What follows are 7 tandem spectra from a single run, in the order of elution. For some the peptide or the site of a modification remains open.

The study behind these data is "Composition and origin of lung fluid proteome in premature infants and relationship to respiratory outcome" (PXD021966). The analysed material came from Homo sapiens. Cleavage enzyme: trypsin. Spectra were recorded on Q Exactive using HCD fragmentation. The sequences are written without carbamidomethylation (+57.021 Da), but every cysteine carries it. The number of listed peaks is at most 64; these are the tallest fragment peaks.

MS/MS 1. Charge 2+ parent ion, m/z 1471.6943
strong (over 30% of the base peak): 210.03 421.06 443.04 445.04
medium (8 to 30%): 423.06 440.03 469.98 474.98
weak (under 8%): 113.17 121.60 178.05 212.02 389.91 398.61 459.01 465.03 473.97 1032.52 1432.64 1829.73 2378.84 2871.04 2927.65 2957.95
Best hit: no peptide assigned
Neutral mass: 2941.374 Da

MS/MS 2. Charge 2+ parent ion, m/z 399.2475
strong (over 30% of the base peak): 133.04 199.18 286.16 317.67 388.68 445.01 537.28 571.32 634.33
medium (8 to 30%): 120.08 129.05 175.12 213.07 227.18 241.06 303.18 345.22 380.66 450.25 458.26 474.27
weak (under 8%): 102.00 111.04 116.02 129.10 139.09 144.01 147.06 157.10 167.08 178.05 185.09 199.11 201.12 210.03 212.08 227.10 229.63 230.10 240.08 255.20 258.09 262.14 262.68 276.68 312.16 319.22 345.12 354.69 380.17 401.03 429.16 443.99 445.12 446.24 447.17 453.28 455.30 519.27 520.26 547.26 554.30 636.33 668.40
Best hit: LIPEVAR
Confidence: tentative
Neutral mass: 796.480 Da
Fragment assignments: 571.32 is y5+; 286.16 is y5++; 199.18 is a2+; 474.27 is y4+; 175.12 is y1+; 345.22 is y3+; 227.18 is b2+

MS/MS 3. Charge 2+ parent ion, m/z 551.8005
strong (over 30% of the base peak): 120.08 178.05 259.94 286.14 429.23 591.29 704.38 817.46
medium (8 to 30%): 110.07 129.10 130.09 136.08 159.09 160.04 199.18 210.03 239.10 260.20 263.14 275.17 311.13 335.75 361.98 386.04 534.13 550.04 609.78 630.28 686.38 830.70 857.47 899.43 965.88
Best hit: DGLILNMAGAK
Confidence: good
Monoisotopic mass: 1101.5852 Da
Explained intensity: 35%
Neutral mass: 1101.586 Da
Fragment assignments: 704.38 is y7+; 286.14 is b3+; 817.46 is y8+; 591.29 is y6+; 275.17 is y3+; 129.10 is y1-H2O+; 130.09 is y1-NH3+

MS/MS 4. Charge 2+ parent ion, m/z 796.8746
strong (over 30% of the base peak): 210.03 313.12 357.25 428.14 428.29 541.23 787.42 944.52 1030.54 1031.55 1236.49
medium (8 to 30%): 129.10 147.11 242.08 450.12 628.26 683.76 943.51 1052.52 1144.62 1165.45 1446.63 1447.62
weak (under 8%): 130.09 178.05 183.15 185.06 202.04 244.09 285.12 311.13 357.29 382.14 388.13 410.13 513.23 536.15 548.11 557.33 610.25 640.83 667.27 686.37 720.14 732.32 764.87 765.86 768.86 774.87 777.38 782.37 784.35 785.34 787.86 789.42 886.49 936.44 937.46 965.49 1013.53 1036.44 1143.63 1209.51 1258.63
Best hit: not identified
Neutral mass: 1591.735 Da

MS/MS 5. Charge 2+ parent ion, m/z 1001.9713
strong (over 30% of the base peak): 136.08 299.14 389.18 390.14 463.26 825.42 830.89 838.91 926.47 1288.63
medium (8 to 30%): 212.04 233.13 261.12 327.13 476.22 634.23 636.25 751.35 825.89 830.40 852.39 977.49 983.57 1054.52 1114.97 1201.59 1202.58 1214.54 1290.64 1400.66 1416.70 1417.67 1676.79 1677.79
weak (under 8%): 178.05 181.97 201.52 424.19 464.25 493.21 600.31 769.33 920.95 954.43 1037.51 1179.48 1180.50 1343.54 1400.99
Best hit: none found
Neutral mass: 2001.928 Da

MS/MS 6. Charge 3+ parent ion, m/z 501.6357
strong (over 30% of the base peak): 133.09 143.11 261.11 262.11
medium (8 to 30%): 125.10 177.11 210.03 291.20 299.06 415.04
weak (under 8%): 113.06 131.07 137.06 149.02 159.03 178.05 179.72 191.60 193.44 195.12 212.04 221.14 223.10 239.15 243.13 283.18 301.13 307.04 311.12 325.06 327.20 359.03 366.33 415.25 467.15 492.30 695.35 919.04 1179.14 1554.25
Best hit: no peptide assigned
Neutral mass: 1501.885 Da

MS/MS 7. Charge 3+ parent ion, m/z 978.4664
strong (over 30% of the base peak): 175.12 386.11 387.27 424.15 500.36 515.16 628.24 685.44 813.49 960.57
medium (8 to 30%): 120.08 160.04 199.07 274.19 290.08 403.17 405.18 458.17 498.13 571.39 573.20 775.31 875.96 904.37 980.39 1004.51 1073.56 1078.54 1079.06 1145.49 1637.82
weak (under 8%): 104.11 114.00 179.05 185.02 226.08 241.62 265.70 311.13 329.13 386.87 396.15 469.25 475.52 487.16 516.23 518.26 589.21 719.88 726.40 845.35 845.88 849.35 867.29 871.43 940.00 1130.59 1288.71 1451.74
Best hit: unassigned
Neutral mass: 2932.377 Da